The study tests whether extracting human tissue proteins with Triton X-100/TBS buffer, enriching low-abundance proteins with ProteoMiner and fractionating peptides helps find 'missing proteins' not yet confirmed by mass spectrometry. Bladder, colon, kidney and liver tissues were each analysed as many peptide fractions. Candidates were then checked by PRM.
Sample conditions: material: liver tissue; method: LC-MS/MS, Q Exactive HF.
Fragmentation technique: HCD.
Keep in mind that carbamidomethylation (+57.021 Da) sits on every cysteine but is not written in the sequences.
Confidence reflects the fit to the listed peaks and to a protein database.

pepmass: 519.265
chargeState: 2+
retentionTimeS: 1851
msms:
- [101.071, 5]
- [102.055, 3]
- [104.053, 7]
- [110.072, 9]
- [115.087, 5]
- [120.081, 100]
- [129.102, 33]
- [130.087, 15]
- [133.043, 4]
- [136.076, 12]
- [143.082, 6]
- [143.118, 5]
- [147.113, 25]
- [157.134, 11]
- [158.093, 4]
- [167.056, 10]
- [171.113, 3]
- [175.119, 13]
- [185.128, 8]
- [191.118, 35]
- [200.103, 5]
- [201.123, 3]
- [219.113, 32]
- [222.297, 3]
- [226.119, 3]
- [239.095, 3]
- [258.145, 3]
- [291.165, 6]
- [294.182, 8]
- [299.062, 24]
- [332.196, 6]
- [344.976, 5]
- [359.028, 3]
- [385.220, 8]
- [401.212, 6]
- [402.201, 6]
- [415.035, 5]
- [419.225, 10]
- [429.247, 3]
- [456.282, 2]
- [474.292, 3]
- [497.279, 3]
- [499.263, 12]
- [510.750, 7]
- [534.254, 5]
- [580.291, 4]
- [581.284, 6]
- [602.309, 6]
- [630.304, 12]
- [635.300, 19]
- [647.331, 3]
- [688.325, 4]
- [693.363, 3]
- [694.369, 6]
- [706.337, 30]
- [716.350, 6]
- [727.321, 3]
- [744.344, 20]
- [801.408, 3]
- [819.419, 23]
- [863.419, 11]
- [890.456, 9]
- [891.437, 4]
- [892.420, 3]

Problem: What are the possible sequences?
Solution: {"FALATDQGSK": 0.99}

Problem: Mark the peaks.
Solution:
  120.081 imm. F
  191.118 a2
  129.102 y1-H2O
  219.113 b2
  706.337 y7
  147.113 y1
  819.419 y8
  635.300 y6
  130.087 y1-NH3
  157.134 int. AL-CO
  419.225 y4
  890.456 y9
  185.128 int. AL
  385.220 b4-H2O
  510.750 parent-NH3++
  402.201 y4-NH3
  332.196 b3
  291.165 y3
  401.212 y4-H2O
  534.254 y5
  101.071 imm. Q
  688.325 y7-H2O
  801.408 y8-H2O

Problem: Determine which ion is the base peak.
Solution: The signal at m/z 120.081 is annotated imm. F: the immonium ion of phenylalanine.

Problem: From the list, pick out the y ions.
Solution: y1, y3, y4, y5, y6, y7, y8 and y9.

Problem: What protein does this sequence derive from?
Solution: Ragulator complex protein LAMTOR3 (LAMTOR3, Q9UHA4), residues 53 to 62.

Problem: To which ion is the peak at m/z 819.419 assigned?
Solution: The peak at m/z 819.419 comes from y8, that is, the last 8 residues (LATDQGSK), charge 1+.